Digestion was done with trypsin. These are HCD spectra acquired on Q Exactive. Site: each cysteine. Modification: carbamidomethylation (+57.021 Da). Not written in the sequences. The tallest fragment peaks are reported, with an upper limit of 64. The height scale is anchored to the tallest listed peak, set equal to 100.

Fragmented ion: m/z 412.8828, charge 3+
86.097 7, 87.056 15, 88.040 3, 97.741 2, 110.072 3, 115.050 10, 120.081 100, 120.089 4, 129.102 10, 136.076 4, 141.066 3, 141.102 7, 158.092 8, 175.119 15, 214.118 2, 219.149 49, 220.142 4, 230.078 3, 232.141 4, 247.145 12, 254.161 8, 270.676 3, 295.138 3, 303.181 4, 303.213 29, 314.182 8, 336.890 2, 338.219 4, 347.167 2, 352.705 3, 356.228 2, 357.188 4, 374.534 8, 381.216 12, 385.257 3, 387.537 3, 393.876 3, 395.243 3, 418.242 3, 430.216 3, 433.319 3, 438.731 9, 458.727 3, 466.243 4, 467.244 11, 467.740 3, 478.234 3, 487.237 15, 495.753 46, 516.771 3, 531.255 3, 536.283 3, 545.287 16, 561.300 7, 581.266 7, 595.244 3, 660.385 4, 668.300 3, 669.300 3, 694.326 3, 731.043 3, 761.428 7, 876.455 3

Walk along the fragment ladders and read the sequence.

The precursor ion at m/z 412.8828 carries charge 3+, so its neutral mass is 1235.627 Da.

y ladder, read from the C-terminal end, beginning with water plus a proton (19.018):
y1 175.119: +156.101 = R
y2 303.213: +128.094 = K
y3 418.242: +115.029 = D
y ion 660.385: +242.143 = a gap (could be E + L/I, or K + N, in either order)
y ion 761.428: +101.043 = T
y ion 876.455: +115.027 = D
Difference between MH+ and the last y ion: 360.18 = residues not identified by this step

Sequence with mass gaps: (360.18 Da)DT(242.143 Da)DKR.

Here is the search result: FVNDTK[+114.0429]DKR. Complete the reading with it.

- FVN: calculated 360.180, observed 360.18
- K[+114.0429]: calculated 242.138, observed 242.143
Calculated mass 1235.626 Da; observed 1235.627 Da.

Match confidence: secure
Fragment matches:
mz,ion
175.119,y1
303.213,y2
418.242,y3
660.385,y4
761.428,y5
381.216,y5(2+)
876.455,y6
438.731,y6(2+)
495.753,y7(2+)
545.287,y8(2+)
247.145,b2
158.092,y1-NH3
430.216,y6-NH3(2+)
487.237,y7-NH3(2+)
536.283,y8-H2O(2+)
219.149,a2
214.118,int(VN)
230.078,int(ND)
87.056,N immonium
88.040,D immonium
120.081,F immonium